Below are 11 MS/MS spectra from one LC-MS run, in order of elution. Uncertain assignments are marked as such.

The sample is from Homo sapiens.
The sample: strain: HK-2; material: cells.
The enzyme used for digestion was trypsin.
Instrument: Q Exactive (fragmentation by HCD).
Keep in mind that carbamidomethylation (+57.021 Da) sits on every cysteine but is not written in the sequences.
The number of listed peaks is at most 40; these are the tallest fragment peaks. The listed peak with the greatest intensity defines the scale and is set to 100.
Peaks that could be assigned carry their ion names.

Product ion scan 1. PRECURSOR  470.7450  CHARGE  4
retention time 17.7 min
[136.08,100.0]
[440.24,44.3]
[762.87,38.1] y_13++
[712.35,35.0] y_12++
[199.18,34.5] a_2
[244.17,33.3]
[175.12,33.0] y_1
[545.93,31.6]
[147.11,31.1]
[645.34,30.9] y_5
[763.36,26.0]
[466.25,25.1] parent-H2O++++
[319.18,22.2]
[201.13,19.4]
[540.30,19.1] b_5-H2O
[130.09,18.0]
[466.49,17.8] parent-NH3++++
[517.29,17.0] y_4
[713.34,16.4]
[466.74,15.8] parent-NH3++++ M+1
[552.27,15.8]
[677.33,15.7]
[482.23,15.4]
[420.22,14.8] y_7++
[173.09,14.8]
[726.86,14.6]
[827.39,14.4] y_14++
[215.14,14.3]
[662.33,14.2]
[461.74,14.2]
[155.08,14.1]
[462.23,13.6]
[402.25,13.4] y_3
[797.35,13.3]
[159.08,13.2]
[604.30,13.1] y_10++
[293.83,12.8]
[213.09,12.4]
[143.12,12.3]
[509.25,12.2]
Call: LLETTDRPDGHQN[Deamidated]NLR
Estimated confidence: probable, 95%
Other contenders: none
Modified residues: deamidation on N13
Residues whose order the peaks leave open: T5-D6, R7-D9, G10-H11, N14-L15

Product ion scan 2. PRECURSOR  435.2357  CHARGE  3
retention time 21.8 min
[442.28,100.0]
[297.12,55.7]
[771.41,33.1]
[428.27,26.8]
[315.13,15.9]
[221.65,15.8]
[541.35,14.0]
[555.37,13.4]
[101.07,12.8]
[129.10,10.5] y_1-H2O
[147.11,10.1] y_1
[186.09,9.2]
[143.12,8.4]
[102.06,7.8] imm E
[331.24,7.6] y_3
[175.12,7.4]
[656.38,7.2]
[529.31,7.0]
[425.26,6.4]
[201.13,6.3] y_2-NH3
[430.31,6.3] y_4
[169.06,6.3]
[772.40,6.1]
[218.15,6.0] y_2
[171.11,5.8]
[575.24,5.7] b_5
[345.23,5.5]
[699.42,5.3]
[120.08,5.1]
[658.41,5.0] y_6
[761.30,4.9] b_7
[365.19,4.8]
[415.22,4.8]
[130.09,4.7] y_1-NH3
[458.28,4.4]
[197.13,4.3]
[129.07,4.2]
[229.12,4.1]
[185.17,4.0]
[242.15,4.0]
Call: KDSDEADLVLAK
Estimated confidence: probable, 90%
Other contenders: none
Modified residues: none
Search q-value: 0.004
Residues whose order the peaks leave open: K1-E5

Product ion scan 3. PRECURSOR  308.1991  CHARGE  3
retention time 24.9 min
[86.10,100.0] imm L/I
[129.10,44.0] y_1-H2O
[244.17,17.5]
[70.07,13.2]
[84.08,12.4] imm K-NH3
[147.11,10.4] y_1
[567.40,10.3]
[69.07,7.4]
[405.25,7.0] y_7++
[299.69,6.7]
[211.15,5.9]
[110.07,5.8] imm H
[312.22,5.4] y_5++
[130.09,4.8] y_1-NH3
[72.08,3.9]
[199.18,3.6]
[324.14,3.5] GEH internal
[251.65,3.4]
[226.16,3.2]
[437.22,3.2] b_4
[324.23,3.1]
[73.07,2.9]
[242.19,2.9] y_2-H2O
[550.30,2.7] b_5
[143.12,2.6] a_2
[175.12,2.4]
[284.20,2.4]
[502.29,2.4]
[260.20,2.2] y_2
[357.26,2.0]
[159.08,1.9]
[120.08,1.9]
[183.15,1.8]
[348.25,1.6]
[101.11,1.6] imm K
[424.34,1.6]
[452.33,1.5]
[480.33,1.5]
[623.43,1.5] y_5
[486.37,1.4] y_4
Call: IGEHLLLK
Estimated confidence: confident, 99%
Other contenders: none
Modified residues: none
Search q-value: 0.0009
Residues whose order the peaks leave open: G2-E3

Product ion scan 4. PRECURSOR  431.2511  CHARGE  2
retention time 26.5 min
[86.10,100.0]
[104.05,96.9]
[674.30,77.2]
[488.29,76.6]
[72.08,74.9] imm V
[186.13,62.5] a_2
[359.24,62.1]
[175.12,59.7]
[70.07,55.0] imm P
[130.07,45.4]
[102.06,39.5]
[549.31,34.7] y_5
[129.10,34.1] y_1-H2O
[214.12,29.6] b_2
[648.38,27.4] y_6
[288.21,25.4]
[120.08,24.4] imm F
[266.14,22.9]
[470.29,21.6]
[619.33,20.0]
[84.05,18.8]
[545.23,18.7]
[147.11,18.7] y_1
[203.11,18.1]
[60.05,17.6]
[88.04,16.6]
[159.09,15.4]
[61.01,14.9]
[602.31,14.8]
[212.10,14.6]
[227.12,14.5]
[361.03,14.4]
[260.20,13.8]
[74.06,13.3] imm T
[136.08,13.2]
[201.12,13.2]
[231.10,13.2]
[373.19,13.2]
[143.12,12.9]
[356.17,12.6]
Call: NVVPTFGK
Estimated confidence: unlikely, 30%
Other contenders: none of these (likely, 70%)

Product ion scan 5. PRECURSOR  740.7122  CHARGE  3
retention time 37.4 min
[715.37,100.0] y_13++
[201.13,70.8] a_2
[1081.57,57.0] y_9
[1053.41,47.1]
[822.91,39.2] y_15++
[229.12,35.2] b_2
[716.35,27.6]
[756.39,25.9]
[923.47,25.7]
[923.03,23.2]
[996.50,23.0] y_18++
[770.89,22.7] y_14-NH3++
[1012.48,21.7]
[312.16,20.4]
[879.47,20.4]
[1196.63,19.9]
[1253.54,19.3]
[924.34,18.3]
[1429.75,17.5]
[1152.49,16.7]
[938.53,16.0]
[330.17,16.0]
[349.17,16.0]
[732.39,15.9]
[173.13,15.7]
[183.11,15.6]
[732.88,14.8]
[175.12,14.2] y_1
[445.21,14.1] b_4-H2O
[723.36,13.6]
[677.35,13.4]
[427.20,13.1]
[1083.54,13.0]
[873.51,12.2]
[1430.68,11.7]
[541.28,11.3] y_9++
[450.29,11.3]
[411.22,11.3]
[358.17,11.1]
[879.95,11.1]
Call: EVFSLSQPGGHPHNWTAISR
Estimated confidence: probable, 90%
Other contenders: none
Modified residues: none
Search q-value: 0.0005
Residues whose order the peaks leave open: E1-V2, F3-L5, S6-Q7, P8-H11, P12-S19

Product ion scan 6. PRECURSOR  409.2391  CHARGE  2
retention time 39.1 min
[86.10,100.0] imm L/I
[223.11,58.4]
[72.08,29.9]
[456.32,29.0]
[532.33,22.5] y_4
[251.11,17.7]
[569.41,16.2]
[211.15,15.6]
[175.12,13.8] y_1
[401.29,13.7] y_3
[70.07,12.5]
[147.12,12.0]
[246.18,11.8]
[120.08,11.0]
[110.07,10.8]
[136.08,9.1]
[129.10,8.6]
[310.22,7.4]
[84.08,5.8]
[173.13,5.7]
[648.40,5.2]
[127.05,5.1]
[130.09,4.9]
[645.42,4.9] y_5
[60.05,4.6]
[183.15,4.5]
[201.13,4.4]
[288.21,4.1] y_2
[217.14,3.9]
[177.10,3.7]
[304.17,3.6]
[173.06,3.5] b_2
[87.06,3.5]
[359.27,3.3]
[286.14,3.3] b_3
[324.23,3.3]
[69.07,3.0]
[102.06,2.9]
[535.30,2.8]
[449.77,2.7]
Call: GDIMLIR
Estimated confidence: confident, 98%
Other contenders: none
Modified residues: none
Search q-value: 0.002
Residues whose order the peaks leave open: G1-D2

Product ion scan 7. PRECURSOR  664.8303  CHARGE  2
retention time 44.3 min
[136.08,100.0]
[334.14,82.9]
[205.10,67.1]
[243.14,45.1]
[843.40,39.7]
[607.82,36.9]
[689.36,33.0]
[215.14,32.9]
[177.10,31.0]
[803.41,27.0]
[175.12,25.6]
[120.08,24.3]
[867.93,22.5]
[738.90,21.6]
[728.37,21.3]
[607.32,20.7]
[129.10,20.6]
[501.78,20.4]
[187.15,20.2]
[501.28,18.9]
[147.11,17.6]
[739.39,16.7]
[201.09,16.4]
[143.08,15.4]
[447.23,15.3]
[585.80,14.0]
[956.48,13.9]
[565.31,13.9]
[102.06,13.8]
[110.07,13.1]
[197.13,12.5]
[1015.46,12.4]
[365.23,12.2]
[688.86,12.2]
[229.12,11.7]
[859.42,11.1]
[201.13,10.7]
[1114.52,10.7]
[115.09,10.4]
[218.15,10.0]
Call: no reliable match

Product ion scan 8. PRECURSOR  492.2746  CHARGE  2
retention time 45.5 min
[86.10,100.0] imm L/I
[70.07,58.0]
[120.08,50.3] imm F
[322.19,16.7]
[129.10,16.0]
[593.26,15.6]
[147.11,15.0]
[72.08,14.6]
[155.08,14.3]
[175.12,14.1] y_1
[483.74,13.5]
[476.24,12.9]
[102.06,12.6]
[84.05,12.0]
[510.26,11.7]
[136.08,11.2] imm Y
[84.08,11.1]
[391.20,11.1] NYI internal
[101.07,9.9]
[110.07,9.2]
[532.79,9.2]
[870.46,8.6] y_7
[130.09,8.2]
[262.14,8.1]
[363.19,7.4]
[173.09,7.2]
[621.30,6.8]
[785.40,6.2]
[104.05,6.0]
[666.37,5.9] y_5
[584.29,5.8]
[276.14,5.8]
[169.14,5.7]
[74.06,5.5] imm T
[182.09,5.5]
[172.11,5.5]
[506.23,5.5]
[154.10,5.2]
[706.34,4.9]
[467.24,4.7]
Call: LGFTNYIR
Estimated confidence: unlikely, 35%
Other contenders: none of these (likely, 65%)

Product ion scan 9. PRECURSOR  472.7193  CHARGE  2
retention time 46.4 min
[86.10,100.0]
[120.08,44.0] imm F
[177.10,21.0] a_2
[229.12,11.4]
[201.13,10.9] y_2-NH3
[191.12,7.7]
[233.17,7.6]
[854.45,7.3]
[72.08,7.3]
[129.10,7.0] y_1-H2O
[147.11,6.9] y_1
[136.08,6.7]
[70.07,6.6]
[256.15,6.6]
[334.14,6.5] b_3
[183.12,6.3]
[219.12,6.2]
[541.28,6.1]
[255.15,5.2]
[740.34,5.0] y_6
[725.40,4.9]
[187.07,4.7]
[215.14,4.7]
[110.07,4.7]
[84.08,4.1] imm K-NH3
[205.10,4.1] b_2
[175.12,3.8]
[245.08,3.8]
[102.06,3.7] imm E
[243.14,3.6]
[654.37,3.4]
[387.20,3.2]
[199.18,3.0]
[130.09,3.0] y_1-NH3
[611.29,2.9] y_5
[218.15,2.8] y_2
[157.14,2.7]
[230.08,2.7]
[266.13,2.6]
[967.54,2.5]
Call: GFEDMFAK
Estimated confidence: possible, 50%
Other contenders: none of these (possible, 50%)

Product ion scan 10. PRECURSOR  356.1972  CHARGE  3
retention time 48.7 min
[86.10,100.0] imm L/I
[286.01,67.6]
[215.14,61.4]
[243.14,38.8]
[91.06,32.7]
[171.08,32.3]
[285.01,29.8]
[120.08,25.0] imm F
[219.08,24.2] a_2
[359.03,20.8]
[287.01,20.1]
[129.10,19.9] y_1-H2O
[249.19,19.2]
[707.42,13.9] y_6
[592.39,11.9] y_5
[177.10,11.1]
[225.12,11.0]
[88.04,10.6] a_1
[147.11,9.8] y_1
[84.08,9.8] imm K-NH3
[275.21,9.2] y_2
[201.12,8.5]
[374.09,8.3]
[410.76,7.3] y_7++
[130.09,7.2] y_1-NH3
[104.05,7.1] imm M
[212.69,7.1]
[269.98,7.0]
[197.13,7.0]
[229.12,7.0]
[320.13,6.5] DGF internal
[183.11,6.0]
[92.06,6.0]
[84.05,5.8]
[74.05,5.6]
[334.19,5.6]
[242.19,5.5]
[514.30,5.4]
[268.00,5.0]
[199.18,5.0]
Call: DMLDGFIKK
Estimated confidence: probable, 85%
Other contenders: none of these (unlikely, 15%)
Modified residues: none
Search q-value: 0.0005
Residues whose order the peaks leave open: D1-M2, G5-I7

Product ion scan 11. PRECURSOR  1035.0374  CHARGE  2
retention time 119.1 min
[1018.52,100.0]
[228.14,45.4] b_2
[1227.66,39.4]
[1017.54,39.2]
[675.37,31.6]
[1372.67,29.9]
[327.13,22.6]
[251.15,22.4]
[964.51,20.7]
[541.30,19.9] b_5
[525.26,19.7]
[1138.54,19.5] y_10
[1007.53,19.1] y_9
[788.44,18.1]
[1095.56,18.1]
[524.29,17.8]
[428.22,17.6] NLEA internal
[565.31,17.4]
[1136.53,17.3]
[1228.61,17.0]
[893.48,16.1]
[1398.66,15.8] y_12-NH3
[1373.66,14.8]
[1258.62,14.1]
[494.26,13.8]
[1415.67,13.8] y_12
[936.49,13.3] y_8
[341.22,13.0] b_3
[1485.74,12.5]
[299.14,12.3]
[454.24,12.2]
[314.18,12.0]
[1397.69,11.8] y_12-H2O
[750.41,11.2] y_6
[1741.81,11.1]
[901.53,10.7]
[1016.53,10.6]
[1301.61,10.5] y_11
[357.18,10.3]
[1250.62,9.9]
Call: LNLEAINYMAADGDFK[Carbamyl]IK
Estimated confidence: possible, 55%
Other contenders: LNLEAINYMAADGDFKIK[Carbamyl] (unlikely, 30%); none of these (unlikely, 15%)